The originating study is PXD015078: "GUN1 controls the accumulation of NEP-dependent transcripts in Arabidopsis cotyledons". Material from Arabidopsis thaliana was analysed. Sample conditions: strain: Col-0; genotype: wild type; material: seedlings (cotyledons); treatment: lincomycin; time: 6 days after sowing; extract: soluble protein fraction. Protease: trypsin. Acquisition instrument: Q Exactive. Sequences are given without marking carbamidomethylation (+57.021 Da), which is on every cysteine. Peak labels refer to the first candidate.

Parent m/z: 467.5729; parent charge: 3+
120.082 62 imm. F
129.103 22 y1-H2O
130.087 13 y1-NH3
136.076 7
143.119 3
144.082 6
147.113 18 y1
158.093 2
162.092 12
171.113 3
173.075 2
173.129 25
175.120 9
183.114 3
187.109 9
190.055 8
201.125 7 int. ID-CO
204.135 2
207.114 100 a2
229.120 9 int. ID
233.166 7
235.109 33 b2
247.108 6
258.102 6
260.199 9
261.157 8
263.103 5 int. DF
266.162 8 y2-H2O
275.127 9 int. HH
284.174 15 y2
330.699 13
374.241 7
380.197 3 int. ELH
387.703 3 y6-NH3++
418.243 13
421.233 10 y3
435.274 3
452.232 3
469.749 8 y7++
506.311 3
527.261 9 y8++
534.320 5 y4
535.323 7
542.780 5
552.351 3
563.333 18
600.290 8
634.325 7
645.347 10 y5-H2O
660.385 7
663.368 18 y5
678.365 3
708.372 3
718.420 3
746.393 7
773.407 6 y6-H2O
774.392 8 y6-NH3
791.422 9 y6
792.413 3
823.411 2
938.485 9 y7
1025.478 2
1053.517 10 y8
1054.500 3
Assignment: SFIDFQELHHK (99%)
Modifications: none
Formula: C65H93N17O18
Share of listed intensity explained: 62%
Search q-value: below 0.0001